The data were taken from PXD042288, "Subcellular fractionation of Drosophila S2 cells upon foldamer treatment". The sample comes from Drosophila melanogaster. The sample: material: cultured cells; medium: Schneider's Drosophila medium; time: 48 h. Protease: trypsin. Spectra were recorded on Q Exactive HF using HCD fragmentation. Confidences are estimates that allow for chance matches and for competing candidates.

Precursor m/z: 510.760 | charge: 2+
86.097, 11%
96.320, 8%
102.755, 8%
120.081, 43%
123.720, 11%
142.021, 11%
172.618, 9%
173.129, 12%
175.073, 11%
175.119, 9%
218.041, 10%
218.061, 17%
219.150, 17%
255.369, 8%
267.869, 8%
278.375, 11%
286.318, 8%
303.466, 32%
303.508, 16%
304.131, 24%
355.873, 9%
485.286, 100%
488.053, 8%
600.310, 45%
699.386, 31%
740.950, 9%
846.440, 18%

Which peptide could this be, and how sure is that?
SSFVDPNVR
Estimated confidence: 99%

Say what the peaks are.
175.119,y(1)
485.286,y(4)
600.310,y(5)
699.386,y(6)
846.440,y(7)
175.073,b(2)
304.131,b(3)-H2O
120.081,imm. F

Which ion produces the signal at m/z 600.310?
m/z 600.310 is assigned as y(5), that is, the last 5 residues (DPNVR), charge 1+.